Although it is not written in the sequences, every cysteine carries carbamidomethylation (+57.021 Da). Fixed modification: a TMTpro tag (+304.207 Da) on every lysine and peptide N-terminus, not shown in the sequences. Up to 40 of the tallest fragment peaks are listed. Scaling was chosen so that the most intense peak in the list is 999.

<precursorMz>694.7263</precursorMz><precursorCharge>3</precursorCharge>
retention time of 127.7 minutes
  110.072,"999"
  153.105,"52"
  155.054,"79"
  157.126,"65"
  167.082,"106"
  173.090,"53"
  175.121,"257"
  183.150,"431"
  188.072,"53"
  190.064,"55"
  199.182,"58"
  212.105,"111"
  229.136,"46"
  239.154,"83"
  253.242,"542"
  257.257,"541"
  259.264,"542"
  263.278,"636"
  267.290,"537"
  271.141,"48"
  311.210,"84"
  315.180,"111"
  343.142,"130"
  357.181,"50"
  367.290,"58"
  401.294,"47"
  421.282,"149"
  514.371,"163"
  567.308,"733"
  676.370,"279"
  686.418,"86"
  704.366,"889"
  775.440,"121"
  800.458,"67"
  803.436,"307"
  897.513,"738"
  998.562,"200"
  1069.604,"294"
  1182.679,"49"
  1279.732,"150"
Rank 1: FDHVPLATPNGDILIR
How sure: 0.99
Runners-up: none
Modifications: only the fixed ones
Molecular formula: C89[13C]7H153N23[15N]2O26
Monoisotopic mass: 2081.1594 Da
Precursor error: -1.1 ppm
Share of listed intensity explained: 54%
Backbone bonds with an ion: 11 of 15
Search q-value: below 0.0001
Annotated peaks: 175.121: y1, 514.371: y4, 686.418: y6, 800.458: y7, 897.513: y8, 998.562: y9, 1069.604: y10, 1182.679: y11, 1279.732: y12, 567.308: b2, 704.366: b3, 803.436: b4, 676.370: a3, 775.440: a4, 173.090: int(AT), 110.072: immonium H

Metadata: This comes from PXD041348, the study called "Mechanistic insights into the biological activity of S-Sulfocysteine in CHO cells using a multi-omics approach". The sample is from Cricetulus griseus. The proteins had been digested by trypsin. Instrument | timsTOF Pro.